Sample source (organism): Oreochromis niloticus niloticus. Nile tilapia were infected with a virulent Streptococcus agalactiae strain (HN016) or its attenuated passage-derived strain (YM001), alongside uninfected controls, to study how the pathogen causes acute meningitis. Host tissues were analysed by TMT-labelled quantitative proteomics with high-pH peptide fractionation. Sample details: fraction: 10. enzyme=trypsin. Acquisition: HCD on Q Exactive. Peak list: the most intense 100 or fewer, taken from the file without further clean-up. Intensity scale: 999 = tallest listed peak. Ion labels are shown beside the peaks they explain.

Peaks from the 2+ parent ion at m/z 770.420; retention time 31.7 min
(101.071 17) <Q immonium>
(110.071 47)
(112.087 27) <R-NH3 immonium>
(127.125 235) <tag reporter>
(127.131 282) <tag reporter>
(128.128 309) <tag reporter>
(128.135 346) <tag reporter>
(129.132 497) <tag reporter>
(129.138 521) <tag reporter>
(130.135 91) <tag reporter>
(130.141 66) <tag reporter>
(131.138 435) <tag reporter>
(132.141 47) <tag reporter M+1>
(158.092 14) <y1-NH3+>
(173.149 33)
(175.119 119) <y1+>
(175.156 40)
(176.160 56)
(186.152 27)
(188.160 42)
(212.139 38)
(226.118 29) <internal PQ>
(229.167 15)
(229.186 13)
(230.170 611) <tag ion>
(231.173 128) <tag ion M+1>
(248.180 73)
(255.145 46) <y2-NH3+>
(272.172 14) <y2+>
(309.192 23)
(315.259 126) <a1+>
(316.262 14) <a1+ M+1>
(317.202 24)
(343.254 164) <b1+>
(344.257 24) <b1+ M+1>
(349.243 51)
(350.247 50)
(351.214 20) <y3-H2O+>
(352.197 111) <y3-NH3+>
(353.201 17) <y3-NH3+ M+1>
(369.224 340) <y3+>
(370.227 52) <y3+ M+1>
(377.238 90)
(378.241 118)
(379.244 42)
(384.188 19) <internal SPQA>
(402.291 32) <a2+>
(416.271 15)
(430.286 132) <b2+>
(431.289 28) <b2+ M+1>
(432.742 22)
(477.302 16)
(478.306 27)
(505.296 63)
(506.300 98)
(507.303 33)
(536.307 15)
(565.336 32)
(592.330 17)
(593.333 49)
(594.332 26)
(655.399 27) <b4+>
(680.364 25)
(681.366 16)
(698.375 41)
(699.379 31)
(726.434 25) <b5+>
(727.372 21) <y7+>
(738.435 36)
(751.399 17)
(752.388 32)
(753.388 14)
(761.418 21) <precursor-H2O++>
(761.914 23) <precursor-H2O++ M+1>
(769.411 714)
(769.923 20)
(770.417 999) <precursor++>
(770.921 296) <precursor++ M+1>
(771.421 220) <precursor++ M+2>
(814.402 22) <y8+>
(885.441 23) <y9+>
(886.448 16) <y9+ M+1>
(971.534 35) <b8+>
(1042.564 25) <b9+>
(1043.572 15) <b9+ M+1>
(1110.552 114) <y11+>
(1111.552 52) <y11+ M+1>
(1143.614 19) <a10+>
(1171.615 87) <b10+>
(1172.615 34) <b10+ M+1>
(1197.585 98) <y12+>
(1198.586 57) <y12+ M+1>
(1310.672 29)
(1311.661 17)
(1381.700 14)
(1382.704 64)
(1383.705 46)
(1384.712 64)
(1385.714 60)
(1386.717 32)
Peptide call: (tmt)-ISPQASSAAEPPR (confident, 99%)
Elemental formula: C63[13C]4H111N18[15N]O22
Monoisotopic mass: 1538.8256 Da
Matched intensity: 74%
Organism: Oreochromis niloticus
Neutral mass: 1538.825 Da
Peptide ends: one end was not made by the enzyme
Order not fixed by the main ion series: P3-Q4, S7-A8